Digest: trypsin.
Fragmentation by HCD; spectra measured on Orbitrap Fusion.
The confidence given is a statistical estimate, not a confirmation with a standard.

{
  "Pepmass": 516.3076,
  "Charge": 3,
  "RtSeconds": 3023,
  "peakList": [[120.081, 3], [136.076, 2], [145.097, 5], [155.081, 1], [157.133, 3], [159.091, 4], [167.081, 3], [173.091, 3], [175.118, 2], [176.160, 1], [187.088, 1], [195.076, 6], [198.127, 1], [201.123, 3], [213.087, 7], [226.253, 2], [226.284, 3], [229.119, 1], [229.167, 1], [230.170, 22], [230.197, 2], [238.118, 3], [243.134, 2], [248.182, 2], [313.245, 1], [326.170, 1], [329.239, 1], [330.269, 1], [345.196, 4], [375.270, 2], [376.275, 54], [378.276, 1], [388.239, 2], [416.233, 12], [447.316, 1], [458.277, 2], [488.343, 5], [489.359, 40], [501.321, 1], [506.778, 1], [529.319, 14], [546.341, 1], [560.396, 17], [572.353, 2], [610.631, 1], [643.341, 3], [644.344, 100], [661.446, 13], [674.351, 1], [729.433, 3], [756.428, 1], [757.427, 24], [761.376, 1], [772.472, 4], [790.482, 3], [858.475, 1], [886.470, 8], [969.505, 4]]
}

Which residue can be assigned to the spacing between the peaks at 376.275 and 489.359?
The match is leucine or isoleucine (L/I): gap 113.084, residue mass 113.084.

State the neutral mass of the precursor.
1545.901 Da, which is the difference m/z − 1.00728 multiplied by 3.

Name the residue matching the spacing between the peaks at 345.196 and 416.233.
Gap 71.037: alanine (A), residue mass 71.037.

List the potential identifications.
(+229.16)-DALN(+0.98)IETAIK(+229.16) (0.99)

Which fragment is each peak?
644.344  b4
376.275  y1
489.359  y2
757.427  b5
230.170  cleaved tag
560.396  y3
529.319  b3
661.446  y4
416.233  b2
886.470  b6
145.097  int(TA-28)
345.196  b1
772.472  y5-18
969.505  b7-18
201.123  int(LN(+0.98)-28)
790.482  y5
729.433  a5
173.091  int(TA)
388.239  a2
243.134  int(IE)
858.475  a6
155.081  int(TA-18)
229.119  int(LN(+0.98))
501.321  a3